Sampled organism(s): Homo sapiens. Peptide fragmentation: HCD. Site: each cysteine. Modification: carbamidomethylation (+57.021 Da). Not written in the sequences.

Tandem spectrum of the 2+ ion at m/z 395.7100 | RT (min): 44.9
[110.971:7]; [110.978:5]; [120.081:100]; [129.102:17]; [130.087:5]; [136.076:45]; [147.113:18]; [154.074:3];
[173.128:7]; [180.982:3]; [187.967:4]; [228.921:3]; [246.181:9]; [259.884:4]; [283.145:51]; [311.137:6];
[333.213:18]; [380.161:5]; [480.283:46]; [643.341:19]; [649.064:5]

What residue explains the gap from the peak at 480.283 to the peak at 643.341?
The difference is 163.058, which corresponds to tyrosine (Y), residue mass 163.063.

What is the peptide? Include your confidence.
FYFSVK, probability 0.99

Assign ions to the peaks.
imm F	120.081
y(1)-H2O	129.102
y(1)-NH3	130.087
imm Y	136.076
y(1)	147.113
y(2)	246.181
a(2)	283.145
b(2)	311.137
y(3)	333.213
y(4)	480.283
y(5)	643.341